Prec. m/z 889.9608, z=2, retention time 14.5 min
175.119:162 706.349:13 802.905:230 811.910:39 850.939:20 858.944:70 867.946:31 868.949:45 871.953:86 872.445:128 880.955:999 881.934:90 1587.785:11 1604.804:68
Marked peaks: 175.119 y1 +R, 706.349 b6, 1604.804 b14, 802.905 b14++, 1587.785 b14-NH3, 880.955 precursor-H2O++
Candidates:
1) YRLGSEQSIPTRTDR - 0.60
2) other - 0.40
Measured neutral mass: 1777.907 Da

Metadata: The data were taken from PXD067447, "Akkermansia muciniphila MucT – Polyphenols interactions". The sample material stems from Akkermansia muciniphila ATCC BAA-835. The sample: strain: MucT (ATCC BAA-835); material: cells; medium: basal medium; treatment: vehicle control; time: 21 h. Protease for the digest: trypsin. Instrument: Orbitrap Exploris 480; fragmentation: HCD.